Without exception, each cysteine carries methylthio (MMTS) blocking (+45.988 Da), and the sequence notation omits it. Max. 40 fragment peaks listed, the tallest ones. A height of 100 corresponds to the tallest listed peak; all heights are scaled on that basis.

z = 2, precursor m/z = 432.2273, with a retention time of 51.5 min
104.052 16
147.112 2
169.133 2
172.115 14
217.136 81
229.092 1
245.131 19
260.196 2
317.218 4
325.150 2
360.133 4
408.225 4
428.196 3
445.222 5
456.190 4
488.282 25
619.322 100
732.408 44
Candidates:
#1 MLMGNGLK: 99%
Modifications: none
Monoisotopic mass: 862.4405 Da
Precursor error: -0.5 ppm
Matched intensity: 90%
Bonds covered: 6 of 7
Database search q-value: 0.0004
Residues whose order the peaks leave open: G4-N5
Peak assignments: 147.112: y1 +K, 260.196: y2 +L, 317.218: y3 +G, 488.282: y5 +GN, 619.322: y6 +M, 732.408: y7 +L, 245.131: b2 +ML, 217.136: a2, 229.092: internal-GNG, 360.133: internal-MGNG, 104.052: imm(M)

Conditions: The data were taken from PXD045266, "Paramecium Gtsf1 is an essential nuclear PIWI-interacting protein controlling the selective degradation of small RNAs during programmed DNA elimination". The sample material stems from Paramecium triaurelia. Recorded for this sample: strain: 51; material: whole cells; time: about 1.5 h before onset of autogamy; extract: anti-FLAG immunoprecipitation. Digestion: trypsin. MS instrument: LTQ Orbitrap Elite.